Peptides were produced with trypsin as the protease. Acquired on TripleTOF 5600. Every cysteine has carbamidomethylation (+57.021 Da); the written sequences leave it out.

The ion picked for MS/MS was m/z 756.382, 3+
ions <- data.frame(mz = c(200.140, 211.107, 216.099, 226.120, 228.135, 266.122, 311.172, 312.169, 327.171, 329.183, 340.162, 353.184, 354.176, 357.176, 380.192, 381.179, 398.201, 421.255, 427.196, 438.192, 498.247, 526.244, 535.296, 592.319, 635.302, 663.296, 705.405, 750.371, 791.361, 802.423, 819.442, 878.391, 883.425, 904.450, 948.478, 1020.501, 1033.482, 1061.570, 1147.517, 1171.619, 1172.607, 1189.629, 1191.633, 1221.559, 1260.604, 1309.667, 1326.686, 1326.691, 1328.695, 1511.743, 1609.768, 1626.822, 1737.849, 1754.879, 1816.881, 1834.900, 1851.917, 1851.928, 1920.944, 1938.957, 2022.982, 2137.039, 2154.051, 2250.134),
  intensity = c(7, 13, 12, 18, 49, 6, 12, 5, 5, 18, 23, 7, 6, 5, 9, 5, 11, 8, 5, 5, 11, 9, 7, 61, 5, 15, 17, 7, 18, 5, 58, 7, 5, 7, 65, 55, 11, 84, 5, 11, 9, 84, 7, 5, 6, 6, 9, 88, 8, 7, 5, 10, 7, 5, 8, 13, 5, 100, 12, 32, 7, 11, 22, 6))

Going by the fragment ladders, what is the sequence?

A precursor at m/z 756.382 with charge 3+ means a neutral mass of 2266.124 Da.

y series | from C-terminus | start H2O + H+ (19.018):
y(n) 421.255: +402.237 = residues not identified by this step
y(n) 535.296: +114.041 = N
y(n) 592.319: +57.023 = G
y(n) 705.405: +113.086 = L/I
y(n) 819.442: +114.037 = N
y(n) 948.478: +129.036 = E
y(n) 1061.570: +113.092 = L/I
y(n) 1189.629: +128.059 = Q
y(n) 1326.691: +137.062 = H
y(n) 1626.822: +300.131 = perhaps H + Y, or N + W (order unknown)
y(n) 1754.879: +128.057 = Q
y(n) 1851.928: +97.049 = P
y(n) 1938.957: +87.029 = S
y(n) 2154.051: +215.094 = perhaps N + T, or Q + S (order unknown)
Gap between the last y ion and the whole peptide (MH+): 113.08 = L/I

Starting from a proton (1.007), the b series reads from the N-terminus:
b2 228.135: +227.128 = perhaps A + R, or L/I + N, or Q + V (order unknown)
b3 329.183: +101.048 = T

Across the two ladders, b 228.135 to the complement of y 2154.051: 114.05 = N

These steps get as far as LNTSPQ<300.131>HQLENLGN<402.237>, leaving the gaps open. Read L as L or I.

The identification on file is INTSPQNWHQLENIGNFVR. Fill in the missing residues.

300.131 Da is NW, whose residues add up to 300.122.
402.237 Da is FVR, whose residues add up to 402.238.
Peptide mass: 2266.124 Da (calculated).

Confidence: 99%
Ions assigned: 1851.928 -> y_15 | 1326.691 -> y_11 | 1061.570 -> y_9 | 1189.629 -> y_10 | 948.478 -> y_8 | 592.319 -> y_5 | 819.442 -> y_7 | 1020.501 -> y_17(2+) | 228.135 -> b_2 | 1938.957 -> y_16 | 340.162 -> int(PQN) | 2154.051 -> y_18 | 791.361 -> int(PQNWHQ) | 226.120 -> int(PQ) | 329.183 -> b_3 | 705.405 -> y_6 | 663.296 -> int(PQNWH) | 1834.900 -> y_15-NH3 | 211.107 -> b_2-NH3 | 311.172 -> b_3-H2O | 1920.944 -> y_16-H2O | 216.099 -> int(NT) | 1171.619 -> y_10-H2O | 2137.039 -> y_18-NH3 | 398.201 -> b_4-H2O | 1626.822 -> y_13 | 526.244 -> int(PQNW) | 1172.607 -> y_10-NH3 | 421.255 -> y_3 | 200.140 -> a_2 | 535.296 -> y_4 | 2022.982 -> y_17-NH3 | 1737.849 -> y_14-NH3 | 750.371 -> parent-H2O(3+) | 1309.667 -> y_11-NH3 | 1754.879 -> y_14 | 802.423 -> y_7-NH3 | 1609.768 -> y_13-NH3 | 438.192 -> int(NWH) | 427.196 -> int(SPQN) | 357.176 -> int(LEN)